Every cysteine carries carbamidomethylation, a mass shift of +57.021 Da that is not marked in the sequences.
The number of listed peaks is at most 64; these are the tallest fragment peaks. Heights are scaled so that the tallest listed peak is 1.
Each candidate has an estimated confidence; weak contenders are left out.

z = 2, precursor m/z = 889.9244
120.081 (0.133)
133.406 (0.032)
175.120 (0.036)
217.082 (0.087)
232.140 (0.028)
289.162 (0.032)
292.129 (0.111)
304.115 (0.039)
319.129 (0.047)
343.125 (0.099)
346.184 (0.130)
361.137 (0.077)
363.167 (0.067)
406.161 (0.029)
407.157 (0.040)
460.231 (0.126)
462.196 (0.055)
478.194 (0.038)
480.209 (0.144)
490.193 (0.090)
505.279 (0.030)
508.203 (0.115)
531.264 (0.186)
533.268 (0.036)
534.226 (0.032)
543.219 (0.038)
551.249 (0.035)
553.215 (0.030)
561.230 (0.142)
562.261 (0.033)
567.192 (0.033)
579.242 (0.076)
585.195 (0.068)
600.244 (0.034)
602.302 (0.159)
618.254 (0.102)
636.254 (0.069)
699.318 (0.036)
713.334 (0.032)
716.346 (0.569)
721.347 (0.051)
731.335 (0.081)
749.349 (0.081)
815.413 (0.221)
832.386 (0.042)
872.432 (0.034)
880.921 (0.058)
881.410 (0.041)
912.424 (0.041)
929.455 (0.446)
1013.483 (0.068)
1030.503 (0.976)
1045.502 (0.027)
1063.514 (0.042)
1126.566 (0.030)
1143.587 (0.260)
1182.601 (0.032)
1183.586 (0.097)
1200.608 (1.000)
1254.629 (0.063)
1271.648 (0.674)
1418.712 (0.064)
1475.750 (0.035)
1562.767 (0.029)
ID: TDSGFAGLTNVNAANGGGR (99%)
Mods: none | Calculated monoisotopic mass: 1777.8343 Da | Mass error: -0.1 ppm | Explained intensity: 91% | Bond coverage: 17 of 18 | Protein: Mannosyl-oligosaccharide alpha-1,2-mannosidase 1B (mns1B, Q2ULB2) | Taxon: Aspergillus oryzae | Order not shown by the fragments: T1-D2
Peak annotations: 120.081 immonium F; 175.120 y1; 217.082 b2; 232.140 y2; 289.162 y3; 292.129 int SGF; 304.115 b3; 343.125 b4-H2O; 346.184 y4; 361.137 b4; 363.167 int SGFA; 407.157 int DSGF; 460.231 y5; 480.209 a5; 490.193 b5-H2O; 508.203 b5; 531.264 y6; 551.249 a6; 561.230 b6-H2O; 579.242 b6; 602.302 y7; 618.254 b7-H2O; 699.318 y8-NH3; 716.346 y8; 731.335 b8-H2O; 749.349 b8; 815.413 y9; 832.386 b9-H2O; 880.921 parent-H2O++; 881.410 parent-NH3++; 912.424 y10-NH3; 929.455 y10; 1013.483 y11-NH3; 1030.503 y11; 1045.502 b11-H2O; 1063.514 b11; 1126.566 y12-NH3; 1143.587 y12; 1182.601 y13-H2O; 1183.586 y13-NH3; 1200.608 y13; 1254.629 y14-NH3; 1271.648 y14; 1418.712 y15; 1475.750 y16; 1562.767 y17

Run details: Species in the dataset: Lathyrus oleraceus and Aspergillus oryzae RIB40. Sample conditions: material: aqueous extract of colonized pea; time: 7 days; medium: whole yellow pea (solid-state fermentation). Proteins were cut into peptides with trypsin. Mass spectrometer used: Orbitrap Exploris 480.